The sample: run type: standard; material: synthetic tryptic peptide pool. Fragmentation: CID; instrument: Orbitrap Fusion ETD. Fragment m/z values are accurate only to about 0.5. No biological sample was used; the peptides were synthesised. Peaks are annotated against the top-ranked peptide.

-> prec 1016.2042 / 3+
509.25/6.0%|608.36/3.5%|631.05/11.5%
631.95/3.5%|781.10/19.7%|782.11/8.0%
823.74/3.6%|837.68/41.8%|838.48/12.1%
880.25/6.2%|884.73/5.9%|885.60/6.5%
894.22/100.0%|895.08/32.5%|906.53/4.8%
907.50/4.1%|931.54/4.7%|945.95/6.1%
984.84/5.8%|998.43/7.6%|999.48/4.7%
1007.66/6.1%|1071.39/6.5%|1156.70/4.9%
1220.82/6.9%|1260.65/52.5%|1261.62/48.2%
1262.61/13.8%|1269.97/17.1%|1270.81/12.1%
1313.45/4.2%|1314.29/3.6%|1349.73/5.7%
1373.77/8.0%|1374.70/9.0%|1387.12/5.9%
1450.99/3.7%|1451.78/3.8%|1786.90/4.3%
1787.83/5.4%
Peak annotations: y4 = 509.25, y5 +V = 608.36, y8 +GLQ = 906.53, y11 +PEQ = 1260.65, y11++ = 631.05, y12 +L = 1373.77, b14++ = 781.10, b15++ +I = 837.68, b16 +L = 1786.90, b16++ = 894.22, b19++ +PEQ = 1071.39, b23++ = 1269.97, b24++ +S = 1313.45, b26++ +FQ = 1450.99, y11 13C = 1261.62, b16 13C = 1787.83
Likeliest peptide: TARHSVLSSYLTEDILPEQGLQVSFQK
How sure: 90%
Modifications: none | Chemical formula: C135H216N36O44 | Share of listed intensity explained: 65% | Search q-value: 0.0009 | Neutral mass: 3045.591 Da | Residues whose order the peaks leave open: T1-D14, P17-Q19, G20-Q22, F25-Q26